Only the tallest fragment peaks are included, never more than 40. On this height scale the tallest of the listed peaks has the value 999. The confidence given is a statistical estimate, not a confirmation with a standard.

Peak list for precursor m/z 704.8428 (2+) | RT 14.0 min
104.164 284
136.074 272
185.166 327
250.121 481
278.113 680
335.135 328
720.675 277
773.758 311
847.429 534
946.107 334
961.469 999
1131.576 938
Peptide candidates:
1. NYGLNGSATQVER (confidence 90%)
Mods: none
Chemical formula: C58H93N19O22
Mass error: -2.3 ppm
Cleavages seen: 4 of 12
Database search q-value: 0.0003
Species: Eubacterium maltosivorans
Neutral mass: 1407.671 Da
Residues the ladder does not order: N1-Y2, G6-R13
Labelled peaks: 961.469: y9; 1131.576: y11; 278.113: b2; 847.429: y8; 250.121: a2; 335.135: b3; 136.074: imm Y

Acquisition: This sample is of Eubacterium maltosivorans origin. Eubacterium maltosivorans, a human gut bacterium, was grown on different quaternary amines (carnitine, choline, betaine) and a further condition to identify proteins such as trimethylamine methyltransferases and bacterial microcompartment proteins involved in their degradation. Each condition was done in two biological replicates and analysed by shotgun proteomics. Sample conditions: material: cells; medium: basal medium with 2.5 g/L peptone and 2.5 g/L yeast extract; treatment: carnitine; dose: 20 mM; time: late exponential phase. Digestion protease: trypsin. For these measurements the instrument was Orbitrap Exploris 480 and fragmentation was done by HCD.